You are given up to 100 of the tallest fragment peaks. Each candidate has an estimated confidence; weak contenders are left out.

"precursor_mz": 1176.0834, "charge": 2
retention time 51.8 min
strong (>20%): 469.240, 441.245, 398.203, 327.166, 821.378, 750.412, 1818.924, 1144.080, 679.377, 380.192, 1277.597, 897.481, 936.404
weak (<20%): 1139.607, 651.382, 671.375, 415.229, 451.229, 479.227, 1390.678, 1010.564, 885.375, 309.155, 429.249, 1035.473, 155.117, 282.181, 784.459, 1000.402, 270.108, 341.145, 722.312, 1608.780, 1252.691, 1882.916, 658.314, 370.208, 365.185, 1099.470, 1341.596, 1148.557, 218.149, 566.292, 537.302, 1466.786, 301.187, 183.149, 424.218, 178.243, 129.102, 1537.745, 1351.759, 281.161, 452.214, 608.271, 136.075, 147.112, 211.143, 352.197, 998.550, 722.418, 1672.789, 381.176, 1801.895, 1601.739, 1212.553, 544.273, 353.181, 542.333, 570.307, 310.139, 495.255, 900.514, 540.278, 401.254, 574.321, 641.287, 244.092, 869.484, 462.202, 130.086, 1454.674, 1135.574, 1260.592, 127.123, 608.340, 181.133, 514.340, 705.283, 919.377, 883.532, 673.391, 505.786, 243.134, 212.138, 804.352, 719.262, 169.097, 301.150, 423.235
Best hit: [Delta:H(2)C(2)]-KGDAAPIAFIELVDYNENM[Oxidation]AK
Probability correct: 0.90
Calculated monoisotopic mass: 2350.1515 Da
Error: +0.3 ppm
Share of listed intensity explained: 84%
From protein: Large ribosomal subunit protein bL17 (rplQ, A0A2D3L617)
Residues: 104-124
Taxon: Prevotella intermedia
Order not shown by the fragments: none
Matched peaks: a1 (127.123); y1-H2O (129.102); y1-NH3 (130.086); immonium Y (136.075); y1 (147.112); b1 (155.117); internal AP (169.097); internal PI-CO (183.149); internal PI (211.143); b2 (212.138); y2 (218.149); internal IE (243.134); internal NE (244.092); internal API (282.181); y3-CH4SO (301.187); b3-H2O (309.155); b3-NH3 (310.139); b3 (327.166); y3 (365.185); a4 (370.208); b4-H2O (380.192); b4-NH3 (381.176); b4 (398.203); y4-CH4SO (415.229); internal PIAF (429.249); a5 (441.245); b5-H2O (451.229); b5-NH3 (452.214); y4-NH3 (462.202); b5 (469.240); y4 (479.227); b10++ (505.786); internal PIAFI (542.333); y5-CH4SO (544.273); b6 (566.292); b11++ (570.307); y5 (608.271); a7 (651.382); y6-CH4SO (658.314); internal PIAFIE (671.375); b7 (679.377); y6-NH3 (705.283); y6 (722.312); a8 (722.418); b8 (750.412); y7-CH4SO (821.378); a9 (869.484); y7 (885.375); b9 (897.481); y8-CH4SO (936.404); y8 (1000.402); b10 (1010.564); y9-CH4SO (1035.473); y9 (1099.470); b11 (1139.607); prec-CH4SO++ (1144.080); y10-CH4SO (1148.557); y10 (1212.553); b12 (1252.691); y11-CH4SO (1277.597); y11 (1341.596); b13 (1351.759); y12-CH4SO (1390.678); y12 (1454.674); b14 (1466.786); y13-CH4SO (1537.745); y13 (1601.739); y14-CH4SO (1608.780); y14 (1672.789); y16-CH4SO (1818.924); y16 (1882.916)

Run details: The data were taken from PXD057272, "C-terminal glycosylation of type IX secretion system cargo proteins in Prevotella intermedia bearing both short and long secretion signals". Sample species: Prevotella intermedia ATCC 25611 = DSM 20706. Conditions of this sample: strain: ATCC 25611; medium: brain-heart infusion and tryptic soy broth with hemin, vitamin K and cysteine; time: 24 h growth. Protease: trypsin. Which instrument? Orbitrap Fusion Lumos.